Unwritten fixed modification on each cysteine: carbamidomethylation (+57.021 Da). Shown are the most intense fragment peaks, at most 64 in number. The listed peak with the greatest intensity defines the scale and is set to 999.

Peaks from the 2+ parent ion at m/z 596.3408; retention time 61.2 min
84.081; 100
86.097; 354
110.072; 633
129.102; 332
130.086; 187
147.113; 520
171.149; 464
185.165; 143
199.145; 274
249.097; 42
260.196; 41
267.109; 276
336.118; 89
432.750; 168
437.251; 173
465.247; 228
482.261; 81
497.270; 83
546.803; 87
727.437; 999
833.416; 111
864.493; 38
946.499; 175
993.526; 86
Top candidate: VVEHPAAELVK, confident
Mods: none
Molecular formula: C54H90N14O16
Calculated monoisotopic mass: 1190.6659 Da
Precursor error: +0.9 ppm
Bonds covered: 7 of 10
Annotated peaks:
y1+	147.113
y7+	727.437
y8+	864.493
y8++	432.750
y9+	993.526
y9++	497.270
y10++	546.803
b2+	199.145
b4+	465.247
b8+	833.416
b9+	946.499
y1-H2O+	129.102
y1-NH3+	130.086
a2+	171.149
a4+	437.251
internal EH-H2O	249.097
internal EH	267.109
internal PAAEL	482.261
Imm-K-NH3	84.081
Imm-L/I	86.097
Imm-H	110.072

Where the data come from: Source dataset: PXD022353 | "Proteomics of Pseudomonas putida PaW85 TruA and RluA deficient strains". The sample was obtained from Pseudomonas putida KT2440. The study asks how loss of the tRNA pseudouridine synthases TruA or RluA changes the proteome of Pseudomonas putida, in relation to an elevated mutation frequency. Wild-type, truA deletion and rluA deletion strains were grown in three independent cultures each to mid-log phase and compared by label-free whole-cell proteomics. Sample details: strain: PaW85 (KT2440 isogenic); material: whole cells; genotype: rluA deletion; medium: M9 glucose + casamino acids; time: mid-log phase. The protein sample was treated with trypsin for digestion. Run on LTQ Orbitrap XL.